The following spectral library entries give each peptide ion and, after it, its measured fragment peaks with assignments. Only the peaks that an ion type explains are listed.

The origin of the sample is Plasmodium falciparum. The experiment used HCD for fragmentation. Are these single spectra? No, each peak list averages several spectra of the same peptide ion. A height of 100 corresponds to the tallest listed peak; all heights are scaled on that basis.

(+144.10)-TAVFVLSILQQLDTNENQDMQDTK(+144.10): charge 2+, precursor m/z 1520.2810
563.319 (int. 100) b_4;
416.253 (int. 78) b_3;
662.386 (int. 60) b_5;
392.253 (int. 54) y_2;
291.208 (int. 43) y_1;
844.491 (int. 30) b_7-H2O;
317.186 (int. 26) b_2;
388.259 (int. 25) a_3;
535.325 (int. 22) a_4;
775.468 (int. 18) b_6;
766.375 (int. 17) y_5;
957.573 (int. 11) b_8-H2O;
145.104 (int. 11) intact tag;
246.151 (int. 11) b_1;
862.501 (int. 10) b_7;
507.280 (int. 9) y_3;
635.340 (int. 8) y_4;
244.087 (int. 8) internal NE;
618.310 (int. 7) y_4-NH3;
634.393 (int. 7) a_5;
201.118 (int. 7) internal LS;
881.400 (int. 7) y_6;
226.076 (int. 6) internal NE-H2O;
1123.501 (int. 4) y_8;
242.143 (int. 3) internal LQ;
357.168 (int. 3) internal QLD;
370.200 (int. 3) internal LQQ;
375.125 (int. 3) internal QDM
Est. probability: 99%

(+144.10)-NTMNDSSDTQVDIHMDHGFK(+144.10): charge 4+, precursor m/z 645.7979
291.217 (int. 100) y_1;
110.072 (int. 42) immonium H;
274.189 (int. 37) y_1-NH3;
632.369 (int. 23) y_4;
720.315 (int. 22) b_5;
508.252 (int. 19) y_7 2+;
495.308 (int. 17) y_3;
145.109 (int. 17) intact tag;
622.308 (int. 14) y_9 2+;
605.288 (int. 12) b_4;
564.795 (int. 12) y_8 2+;
671.843 (int. 12) y_10 2+;
878.438 (int. 12) y_6;
259.154 (int. 11) b_1;
491.244 (int. 11) b_3;
747.401 (int. 10) y_5;
360.202 (int. 10) b_2;
727.364 (int. 8) y_11-NH3 2+;
101.072 (int. 8) immonium Q;
438.286 (int. 8) y_2;
1015.493 (int. 8) y_7
Est. probability: 99%

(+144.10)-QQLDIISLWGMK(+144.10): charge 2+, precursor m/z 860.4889
629.339 (int. 100) b_4;
479.278 (int. 69) y_3;
291.216 (int. 62) y_1;
665.358 (int. 57) y_4;
865.475 (int. 55) y_6;
742.423 (int. 44) b_5;
273.169 (int. 42) b_1;
401.228 (int. 36) b_2;
978.559 (int. 29) y_7;
145.108 (int. 27) intact tag;
514.312 (int. 27) b_3;
851.978 (int. 27) precursor-NH3 2+;
855.508 (int. 26) b_6;
422.257 (int. 25) y_2;
1091.642 (int. 20) y_8;
1206.670 (int. 19) y_9;
778.442 (int. 18) y_5;
924.530 (int. 16) b_7-H2O;
1037.612 (int. 11) b_8-H2O;
1319.755 (int. 10) y_10;
159.092 (int. 10) immonium W;
245.173 (int. 9) a_1;
942.542 (int. 9) b_7;
851.483 (int. 9) precursor-H2O 2+;
612.310 (int. 9) b_4-NH3;
714.428 (int. 7) a_5;
1447.817 (int. 6) y_11;
201.124 (int. 5) internal IS;
470.262 (int. 4) internal QLDI;
357.176 (int. 4) internal QLD
Est. probability: 99%

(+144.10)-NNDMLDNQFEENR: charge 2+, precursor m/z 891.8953
488.221 (int. 100) b_3;
936.415 (int. 61) y_7;
289.162 (int. 32) y_2;
619.261 (int. 30) b_4;
259.152 (int. 29) b_1;
1295.564 (int. 25) y_10;
1051.444 (int. 24) y_8;
175.119 (int. 21) y_1;
1164.523 (int. 21) y_9;
145.107 (int. 19) intact tag;
847.373 (int. 19) b_6;
418.204 (int. 17) y_3;
883.384 (int. 15) precursor-NH3 2+;
732.344 (int. 12) b_5;
373.195 (int. 12) b_2;
272.135 (int. 12) y_2-NH3;
471.194 (int. 11) b_3-NH3;
694.315 (int. 10) y_5;
919.387 (int. 9) y_7-NH3;
547.247 (int. 9) y_4;
961.411 (int. 8) b_7;
231.156 (int. 7) a_1;
1524.631 (int. 7) y_12;
1089.465 (int. 7) b_8;
1410.593 (int. 6) y_11;
822.371 (int. 6) y_6;
882.892 (int. 5) precursor-H2O 2+;
345.200 (int. 5) a_2;
602.241 (int. 5) b_4-NH3
Est. probability: 99%